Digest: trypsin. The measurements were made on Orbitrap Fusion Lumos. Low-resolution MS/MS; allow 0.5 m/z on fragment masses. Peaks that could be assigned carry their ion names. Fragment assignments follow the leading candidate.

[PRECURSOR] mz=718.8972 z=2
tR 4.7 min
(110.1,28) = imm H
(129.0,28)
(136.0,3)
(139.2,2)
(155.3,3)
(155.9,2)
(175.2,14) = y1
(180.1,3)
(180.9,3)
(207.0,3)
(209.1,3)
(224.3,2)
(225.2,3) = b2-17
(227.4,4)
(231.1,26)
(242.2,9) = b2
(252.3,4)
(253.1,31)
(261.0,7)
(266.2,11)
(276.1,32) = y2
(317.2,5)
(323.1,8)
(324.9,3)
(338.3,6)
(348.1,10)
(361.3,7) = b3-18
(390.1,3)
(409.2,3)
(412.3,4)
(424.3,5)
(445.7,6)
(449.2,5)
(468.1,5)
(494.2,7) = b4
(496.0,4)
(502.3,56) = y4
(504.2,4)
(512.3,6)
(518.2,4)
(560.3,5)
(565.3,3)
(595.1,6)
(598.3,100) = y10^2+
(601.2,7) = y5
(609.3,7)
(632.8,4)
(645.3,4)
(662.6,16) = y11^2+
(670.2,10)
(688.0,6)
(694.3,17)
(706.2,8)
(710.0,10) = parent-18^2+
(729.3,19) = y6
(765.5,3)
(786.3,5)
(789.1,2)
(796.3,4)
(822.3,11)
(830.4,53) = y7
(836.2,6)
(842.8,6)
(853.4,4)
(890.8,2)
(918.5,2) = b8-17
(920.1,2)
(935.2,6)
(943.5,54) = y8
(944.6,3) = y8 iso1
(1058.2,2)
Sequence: LKHDITQVPETR (confidence 99%)
Chemical formula: C62H105N19O20
Monoisotopic mass: 1435.7783 Da
Intensity explained: 55%
Bonds covered: 9 of 11
Order not fixed by the main ion series: H3-D4, P9-E10